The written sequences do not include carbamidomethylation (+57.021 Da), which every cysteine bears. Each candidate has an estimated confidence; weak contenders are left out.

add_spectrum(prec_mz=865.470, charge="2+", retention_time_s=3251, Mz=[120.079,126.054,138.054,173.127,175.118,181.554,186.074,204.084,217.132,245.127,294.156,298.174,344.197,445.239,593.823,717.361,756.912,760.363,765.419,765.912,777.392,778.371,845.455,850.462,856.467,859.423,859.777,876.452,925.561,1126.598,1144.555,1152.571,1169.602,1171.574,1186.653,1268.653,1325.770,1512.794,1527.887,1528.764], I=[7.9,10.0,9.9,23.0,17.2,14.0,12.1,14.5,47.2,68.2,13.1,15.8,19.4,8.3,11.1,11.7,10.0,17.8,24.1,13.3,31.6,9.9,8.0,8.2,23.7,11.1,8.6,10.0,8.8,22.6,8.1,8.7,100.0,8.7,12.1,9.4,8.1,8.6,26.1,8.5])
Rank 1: SLPFVPGRVPPSSFSR, probability 90%
PTMs: none
Matched intensity: 61%
Backbone bonds with an ion: 7 of 15
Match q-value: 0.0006
Protein: Opiorphin prepropeptide (OPRPN, Q99935)
Taxon: Homo sapiens
Residues the ladder does not order: S1-L2, P6-R8, P10-S15
What each peak is: immonium F at 120.08, a2 at 173.13, y1 at 175.12, y2-NH3 at 245.13, b3 at 298.17, internal-PFV at 344.20, b4 at 445.24, y11(2+) at 593.82, y14-NH3(2+) at 756.91, y7-NH3 at 760.36, y14(2+) at 765.42, y7 at 777.39, p-H2O(2+) at 856.47, y8-NH3 at 859.42, y8 at 876.45, y11-NH3 at 1169.60, y11 at 1186.65, y12-NH3 at 1268.65, y14-NH3 at 1512.79

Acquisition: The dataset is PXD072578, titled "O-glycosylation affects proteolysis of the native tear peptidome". Sampled organism(s): Homo sapiens. Endogenous (native) tear fluid peptides were profiled to characterise circulating O-glycopeptides and how O-glycan proximity affects proteolytic cleavage. Tear fluid from two individual donors and one pooled sample was analysed label-free without enzymatic digestion. The analysis was done without digesting the sample with a protease. The measurements used Orbitrap Eclipse as the mass spectrometer and HCD for fragmentation.